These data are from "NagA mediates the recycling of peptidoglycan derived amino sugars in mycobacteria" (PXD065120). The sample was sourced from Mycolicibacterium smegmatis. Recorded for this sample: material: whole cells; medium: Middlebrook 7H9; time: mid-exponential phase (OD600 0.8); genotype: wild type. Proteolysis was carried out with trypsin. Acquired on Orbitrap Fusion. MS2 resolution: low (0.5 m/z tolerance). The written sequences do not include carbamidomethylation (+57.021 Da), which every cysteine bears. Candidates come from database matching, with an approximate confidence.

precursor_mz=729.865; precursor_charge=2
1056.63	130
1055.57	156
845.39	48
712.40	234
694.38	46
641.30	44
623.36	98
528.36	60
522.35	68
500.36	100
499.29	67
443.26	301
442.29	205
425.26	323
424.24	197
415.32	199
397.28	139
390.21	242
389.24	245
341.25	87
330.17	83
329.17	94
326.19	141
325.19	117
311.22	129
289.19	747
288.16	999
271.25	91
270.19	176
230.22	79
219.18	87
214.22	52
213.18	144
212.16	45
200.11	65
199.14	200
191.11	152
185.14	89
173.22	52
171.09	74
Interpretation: AFGQPIGSFQHNR [fairly confident]
Elemental formula: C65H95N21O18
Monoisotopic mass: 1457.7164 Da
Backbone bonds with an ion: 4 of 12
Protein: Acyl-[acyl-carrier-protein] dehydrogenase MbtN (MSMEI_5062, I7GDP0)
Location: 271-283
Taxon: Mycolicibacterium smegmatis
Residues whose order the peaks leave open: G3-Q4, P5-I6, G7-R13
Explained peaks:
a2 191.11
b2 219.18
y9²⁺ 528.36
y12²⁺ 694.38
y7 845.39
y9 1055.57
y9 13C 1056.63